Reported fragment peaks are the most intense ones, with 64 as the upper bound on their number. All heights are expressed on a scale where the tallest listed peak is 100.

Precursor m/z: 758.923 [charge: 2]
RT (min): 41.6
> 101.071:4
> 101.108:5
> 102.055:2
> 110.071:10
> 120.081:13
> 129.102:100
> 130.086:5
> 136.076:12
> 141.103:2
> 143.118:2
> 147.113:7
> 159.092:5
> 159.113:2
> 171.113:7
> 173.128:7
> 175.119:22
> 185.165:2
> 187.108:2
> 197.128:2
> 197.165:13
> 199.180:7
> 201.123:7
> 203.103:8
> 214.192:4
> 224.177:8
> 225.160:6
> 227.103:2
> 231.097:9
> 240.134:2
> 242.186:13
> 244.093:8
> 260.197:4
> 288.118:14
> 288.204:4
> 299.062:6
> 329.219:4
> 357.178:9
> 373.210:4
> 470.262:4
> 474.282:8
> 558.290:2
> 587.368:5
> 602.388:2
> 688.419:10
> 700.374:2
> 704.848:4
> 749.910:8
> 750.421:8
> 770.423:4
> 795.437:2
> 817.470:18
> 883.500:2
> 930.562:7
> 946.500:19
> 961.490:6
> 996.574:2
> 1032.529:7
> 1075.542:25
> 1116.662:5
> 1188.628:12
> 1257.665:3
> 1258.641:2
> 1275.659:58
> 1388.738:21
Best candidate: KLSLEEETLWLR [99%]
Modified residues: none; Chemical formula: C69H113N17O21; Explained intensity: 46%; Bonds covered: 10 of 11; Protein: N-alpha-acetyltransferase 25, NatB auxiliary subunit (NAA25, Q14CX7); Observed mass: 1515.831 Da; Order taken from the database: none
Explained peaks: 101.108 = a1+, 102.055 = imm E, 159.092 = imm W, 173.128 = internal-LS-CO, 175.119 = y1+, 201.123 = internal-LS, 203.103 = internal-ET-CO, 214.192 = a2+, 224.177 = b2-H2O+, 225.160 = b2-NH3+, 231.097 = internal-ET, 242.186 = b2+, 288.204 = y2+, 329.219 = b3+, 474.282 = y3+, 587.368 = y4+, 688.419 = y5+, 749.910 = precursor-H2O++, 946.500 = y7+, 1075.542 = y8+, 1188.628 = y9+, 1258.641 = y10-NH3+, 1275.659 = y10+, 1388.738 = y11+

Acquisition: The sample analysed here came from Homo sapiens. Sample conditions: run type: fraction series; strain: MHCC97H; material: cells; health: hepatocellular carcinoma; method: Q Exactive, data-dependent LC-MS/MS. Fragmentation = HCD.